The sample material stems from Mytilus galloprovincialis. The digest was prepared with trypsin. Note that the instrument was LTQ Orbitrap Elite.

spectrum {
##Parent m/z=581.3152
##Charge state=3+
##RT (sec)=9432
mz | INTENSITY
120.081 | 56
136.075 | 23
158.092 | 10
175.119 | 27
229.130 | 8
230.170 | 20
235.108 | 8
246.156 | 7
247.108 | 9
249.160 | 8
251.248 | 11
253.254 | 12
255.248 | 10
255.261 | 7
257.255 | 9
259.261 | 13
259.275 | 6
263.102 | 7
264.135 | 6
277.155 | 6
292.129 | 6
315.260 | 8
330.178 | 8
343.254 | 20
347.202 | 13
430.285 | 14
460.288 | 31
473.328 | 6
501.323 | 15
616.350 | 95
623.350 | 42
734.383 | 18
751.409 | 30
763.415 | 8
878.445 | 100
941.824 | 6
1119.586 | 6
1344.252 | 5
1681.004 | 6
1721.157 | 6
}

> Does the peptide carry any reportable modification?
Yes, specifically a TMT 6/10/11-plex tag on the N-terminus.

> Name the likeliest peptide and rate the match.
(+229.16)-LSADFDIQYLTAR 99%

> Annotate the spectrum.
120.081 immonium F | 136.075 immonium Y | 158.092 y1-NH3 | 175.119 y1 | 229.130 y2-NH3 | 230.170 intact tag | 235.108 internal DF-CO | 246.156 y2 | 249.160 internal YL-CO | 263.102 internal DF | 264.135 internal QY-CO | 277.155 internal YL | 292.129 internal QY | 315.260 a1 | 330.178 y3-NH3 | 343.254 b1 | 347.202 y3 | 430.285 b2 | 460.288 y4 | 473.328 a3 | 501.323 b3 | 616.350 b4 | 623.350 y5 | 734.383 y6-NH3 | 751.409 y6 | 763.415 b5 | 878.445 b6 | 1119.586 b8

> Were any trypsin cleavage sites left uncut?
No.

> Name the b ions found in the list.
b1, b2, b3, b4, b5, b6 and b8.